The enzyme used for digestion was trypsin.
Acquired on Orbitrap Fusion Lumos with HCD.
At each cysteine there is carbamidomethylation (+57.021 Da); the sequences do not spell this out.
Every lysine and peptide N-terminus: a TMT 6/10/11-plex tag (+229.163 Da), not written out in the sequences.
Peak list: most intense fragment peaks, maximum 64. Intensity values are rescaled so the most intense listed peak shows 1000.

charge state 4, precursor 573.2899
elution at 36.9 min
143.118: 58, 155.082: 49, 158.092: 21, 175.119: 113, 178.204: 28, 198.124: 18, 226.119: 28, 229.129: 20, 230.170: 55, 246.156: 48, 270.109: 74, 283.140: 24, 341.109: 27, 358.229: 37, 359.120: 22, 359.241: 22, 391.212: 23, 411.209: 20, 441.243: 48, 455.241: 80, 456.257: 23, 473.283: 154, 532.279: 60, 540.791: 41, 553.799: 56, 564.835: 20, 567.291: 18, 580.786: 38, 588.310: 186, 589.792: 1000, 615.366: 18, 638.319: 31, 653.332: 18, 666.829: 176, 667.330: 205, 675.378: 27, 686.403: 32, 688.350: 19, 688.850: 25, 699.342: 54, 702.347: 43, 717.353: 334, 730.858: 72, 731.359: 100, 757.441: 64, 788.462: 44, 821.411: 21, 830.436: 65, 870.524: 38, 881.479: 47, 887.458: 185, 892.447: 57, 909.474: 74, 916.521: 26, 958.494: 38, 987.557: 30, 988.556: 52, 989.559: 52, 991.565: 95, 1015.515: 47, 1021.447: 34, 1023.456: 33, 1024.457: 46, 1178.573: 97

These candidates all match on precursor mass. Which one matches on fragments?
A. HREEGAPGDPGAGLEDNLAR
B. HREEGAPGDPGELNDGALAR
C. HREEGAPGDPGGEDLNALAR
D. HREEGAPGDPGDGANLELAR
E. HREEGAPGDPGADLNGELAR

HREEGAPGDPGAGLEDNLAR, candidate A. Matching the b and y ions to the spectrum gives 20 for A, 14 for B, 13 for C, 13 for D and 15 for E.

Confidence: 99%
Peak assignments: 589.792 b9^2 | 717.353 y6 | 667.330 b11^2 isotope | 588.310 y5 | 887.458 y8 | 666.829 b11^2 | 473.283 y4 | 175.119 y1 | 731.359 b13^2 isotope | 1178.573 b9 | 455.241 b6^2 | 270.109 int(PGD) | 909.474 b6 | 730.858 b13^2 | 830.436 y7 | 532.279 b8^2 | 892.447 b6-NH3 | 230.170 whole tag | 699.342 y6-H2O | 155.082 int(PG) | 246.156 y2 | 881.479 a6 | 1015.515 y10 | 702.347 b12^2 | 580.786 b9-H2O^2 | 958.494 y9 | 638.319 b10^2 | 226.119 int(GAP) | 341.109 int(EDN-H2O) | 283.140 int(GAPG) | 456.257 y4-NH3 | 391.212 b4^2 | 359.241 y3 | 359.120 int(EDN) | 158.092 y1-NH3 | 821.411 b5-NH3 | 411.209 b5-NH3^2 | 229.129 y2-NH3